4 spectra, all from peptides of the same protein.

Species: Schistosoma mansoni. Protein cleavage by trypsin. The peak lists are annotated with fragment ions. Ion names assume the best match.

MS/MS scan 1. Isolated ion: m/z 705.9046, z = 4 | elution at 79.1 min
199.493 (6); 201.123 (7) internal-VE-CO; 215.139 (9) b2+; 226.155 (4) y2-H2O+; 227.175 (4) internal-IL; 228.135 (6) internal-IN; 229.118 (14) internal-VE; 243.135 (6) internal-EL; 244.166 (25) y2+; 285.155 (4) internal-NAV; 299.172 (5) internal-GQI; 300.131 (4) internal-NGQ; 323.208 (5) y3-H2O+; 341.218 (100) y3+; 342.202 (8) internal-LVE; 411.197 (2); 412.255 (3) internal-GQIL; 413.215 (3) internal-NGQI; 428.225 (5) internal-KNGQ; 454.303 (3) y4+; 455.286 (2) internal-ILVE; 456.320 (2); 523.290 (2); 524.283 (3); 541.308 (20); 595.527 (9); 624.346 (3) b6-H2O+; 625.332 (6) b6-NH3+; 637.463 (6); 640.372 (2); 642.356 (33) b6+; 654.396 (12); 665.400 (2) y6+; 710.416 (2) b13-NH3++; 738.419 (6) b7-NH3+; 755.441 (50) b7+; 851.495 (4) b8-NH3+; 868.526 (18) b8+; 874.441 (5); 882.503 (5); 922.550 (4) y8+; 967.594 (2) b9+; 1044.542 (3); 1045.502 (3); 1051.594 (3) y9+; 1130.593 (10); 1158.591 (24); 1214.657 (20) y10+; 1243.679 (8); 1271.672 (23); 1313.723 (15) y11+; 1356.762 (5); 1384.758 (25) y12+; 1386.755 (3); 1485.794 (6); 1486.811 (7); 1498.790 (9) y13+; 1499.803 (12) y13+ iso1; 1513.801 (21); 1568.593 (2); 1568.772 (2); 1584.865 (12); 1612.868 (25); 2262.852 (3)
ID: TLKNGQILVELINAVYERTPNLPPK
How sure: 99%
Alternatives: -

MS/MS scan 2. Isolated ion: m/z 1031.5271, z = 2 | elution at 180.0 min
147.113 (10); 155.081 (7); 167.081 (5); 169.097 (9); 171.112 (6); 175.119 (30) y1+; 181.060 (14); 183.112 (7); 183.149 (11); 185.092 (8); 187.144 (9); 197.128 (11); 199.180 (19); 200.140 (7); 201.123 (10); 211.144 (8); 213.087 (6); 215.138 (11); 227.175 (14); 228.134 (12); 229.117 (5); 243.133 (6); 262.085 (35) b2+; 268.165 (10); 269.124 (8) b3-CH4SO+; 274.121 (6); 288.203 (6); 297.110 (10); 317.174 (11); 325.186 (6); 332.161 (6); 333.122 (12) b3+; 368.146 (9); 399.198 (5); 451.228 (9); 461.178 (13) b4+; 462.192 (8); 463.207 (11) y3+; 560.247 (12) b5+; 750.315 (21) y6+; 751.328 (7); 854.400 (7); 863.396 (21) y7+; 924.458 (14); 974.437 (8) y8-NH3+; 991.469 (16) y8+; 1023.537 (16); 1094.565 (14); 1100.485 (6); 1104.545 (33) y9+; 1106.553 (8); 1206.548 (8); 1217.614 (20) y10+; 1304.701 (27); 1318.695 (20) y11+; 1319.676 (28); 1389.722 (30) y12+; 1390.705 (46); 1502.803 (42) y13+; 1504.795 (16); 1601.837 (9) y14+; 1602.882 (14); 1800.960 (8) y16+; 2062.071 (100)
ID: NM(+15.99)AQVLATLLQLGTEC(+57.02)QR
How sure: 99%
Alternatives: -

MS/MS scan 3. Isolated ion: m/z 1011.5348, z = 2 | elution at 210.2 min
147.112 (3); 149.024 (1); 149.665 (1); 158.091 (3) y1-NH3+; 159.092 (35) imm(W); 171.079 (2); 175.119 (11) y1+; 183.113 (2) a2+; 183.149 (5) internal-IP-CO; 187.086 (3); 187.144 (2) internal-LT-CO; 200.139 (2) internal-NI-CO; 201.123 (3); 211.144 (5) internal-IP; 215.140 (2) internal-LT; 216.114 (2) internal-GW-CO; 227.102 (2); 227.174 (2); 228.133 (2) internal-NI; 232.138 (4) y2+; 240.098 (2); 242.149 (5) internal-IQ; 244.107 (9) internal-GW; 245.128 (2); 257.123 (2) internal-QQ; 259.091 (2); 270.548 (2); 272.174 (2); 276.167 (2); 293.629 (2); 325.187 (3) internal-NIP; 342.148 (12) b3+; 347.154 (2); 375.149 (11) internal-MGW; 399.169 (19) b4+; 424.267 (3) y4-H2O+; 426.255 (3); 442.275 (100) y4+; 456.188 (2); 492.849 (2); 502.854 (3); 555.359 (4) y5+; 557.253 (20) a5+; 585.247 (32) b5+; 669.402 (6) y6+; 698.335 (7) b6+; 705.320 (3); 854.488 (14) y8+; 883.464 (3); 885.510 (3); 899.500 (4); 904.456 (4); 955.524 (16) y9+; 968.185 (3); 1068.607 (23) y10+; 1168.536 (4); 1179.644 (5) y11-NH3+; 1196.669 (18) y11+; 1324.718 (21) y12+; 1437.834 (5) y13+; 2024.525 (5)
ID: (-17.03)-QVMGWIQQLTGQNIPLGR
How sure: 99%
Alternatives: -

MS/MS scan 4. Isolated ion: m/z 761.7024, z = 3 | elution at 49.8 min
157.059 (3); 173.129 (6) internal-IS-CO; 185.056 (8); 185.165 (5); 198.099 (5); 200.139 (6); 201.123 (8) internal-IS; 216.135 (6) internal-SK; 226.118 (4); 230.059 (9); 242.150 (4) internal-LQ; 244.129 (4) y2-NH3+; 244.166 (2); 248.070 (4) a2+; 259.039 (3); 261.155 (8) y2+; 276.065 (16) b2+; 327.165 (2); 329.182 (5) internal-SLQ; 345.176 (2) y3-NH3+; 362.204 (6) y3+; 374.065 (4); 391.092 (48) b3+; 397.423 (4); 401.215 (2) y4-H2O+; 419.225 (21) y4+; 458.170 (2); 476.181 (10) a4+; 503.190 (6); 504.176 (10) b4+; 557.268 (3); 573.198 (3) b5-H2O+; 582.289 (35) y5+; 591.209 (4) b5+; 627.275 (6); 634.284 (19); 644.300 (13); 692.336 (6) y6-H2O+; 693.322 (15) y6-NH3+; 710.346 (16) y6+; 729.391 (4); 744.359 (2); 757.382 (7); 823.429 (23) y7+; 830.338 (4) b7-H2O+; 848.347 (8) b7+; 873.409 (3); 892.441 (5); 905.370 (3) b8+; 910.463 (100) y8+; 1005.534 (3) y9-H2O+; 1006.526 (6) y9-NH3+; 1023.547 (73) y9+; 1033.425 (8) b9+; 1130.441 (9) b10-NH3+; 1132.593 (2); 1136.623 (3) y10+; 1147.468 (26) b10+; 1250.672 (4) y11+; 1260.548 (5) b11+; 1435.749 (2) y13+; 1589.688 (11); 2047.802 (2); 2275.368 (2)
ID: C(+57.02)DDISKEGQNIISLQYGTNK
How sure: 99%
Alternatives: -

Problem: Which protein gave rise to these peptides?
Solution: Calponin (A0A3Q0KL35).

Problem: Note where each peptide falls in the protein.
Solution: QVMGWIQQLTGQNIPLGR (29-46), TLKNGQILVELINAVYERTPNLPPK (52-76), NMAQVLATLLQLGTECQR (127-144), CDDISKEGQNIISLQYGTNK (282-301).

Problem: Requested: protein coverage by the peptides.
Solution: Covered residues: 81/361 (22%).